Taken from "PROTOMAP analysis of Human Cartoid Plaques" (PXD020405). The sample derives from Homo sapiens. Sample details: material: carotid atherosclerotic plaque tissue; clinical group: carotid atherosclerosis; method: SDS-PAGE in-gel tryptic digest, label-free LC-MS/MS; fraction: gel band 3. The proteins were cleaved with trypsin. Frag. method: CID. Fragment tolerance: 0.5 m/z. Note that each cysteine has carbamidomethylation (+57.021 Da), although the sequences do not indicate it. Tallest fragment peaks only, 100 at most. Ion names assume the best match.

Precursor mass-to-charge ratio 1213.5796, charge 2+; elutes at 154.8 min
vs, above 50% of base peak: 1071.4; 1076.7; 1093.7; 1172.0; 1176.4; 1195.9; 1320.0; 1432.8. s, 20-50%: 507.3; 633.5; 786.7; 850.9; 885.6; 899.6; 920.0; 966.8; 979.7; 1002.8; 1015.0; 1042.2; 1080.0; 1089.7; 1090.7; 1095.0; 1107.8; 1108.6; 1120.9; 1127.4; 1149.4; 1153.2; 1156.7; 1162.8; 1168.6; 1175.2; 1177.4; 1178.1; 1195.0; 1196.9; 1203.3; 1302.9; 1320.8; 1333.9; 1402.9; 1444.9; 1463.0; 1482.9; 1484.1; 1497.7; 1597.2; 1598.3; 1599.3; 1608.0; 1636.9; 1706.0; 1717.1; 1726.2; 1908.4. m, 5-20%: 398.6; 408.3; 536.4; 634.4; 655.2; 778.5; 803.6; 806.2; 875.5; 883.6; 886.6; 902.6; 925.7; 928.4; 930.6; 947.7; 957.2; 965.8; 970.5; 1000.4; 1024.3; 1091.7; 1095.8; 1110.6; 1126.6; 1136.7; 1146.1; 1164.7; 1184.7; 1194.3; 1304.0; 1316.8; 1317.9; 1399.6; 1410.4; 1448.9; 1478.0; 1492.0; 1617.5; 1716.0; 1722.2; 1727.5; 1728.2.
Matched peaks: 408.3 = y3 +TCK, 965.8 = y8, 1093.7 = y9 +Q, 1320.0 = y11 +LI, 1482.9 = y12 +Y, 1071.4 = y17(2+), 1120.9 = y18(2+) +V, 1107.8 = b9, 1333.9 = b11 +LI, 633.5 = y5-NH3, 947.7 = y8-H2O, 1089.7 = b9-H2O, 1090.7 = b9-NH3, 1316.8 = b11-NH3, 1091.7 = b9-NH3 iso1, 1108.6 = b9 iso1, 1317.9 = b11-NH3 iso1, 1320.8 = y11 iso1
Proposed peptide: VSVLCQE[Methyl]NYLIQEGEEITCK
Probability: 0.15
Other possibilities: VSVLCQENYLIQEGE[Methyl]EITCK (confidence 0.05); VSVLCQENYLIQEGEE[Methyl]ITCK (confidence 0.05); something unlisted (confidence 0.75)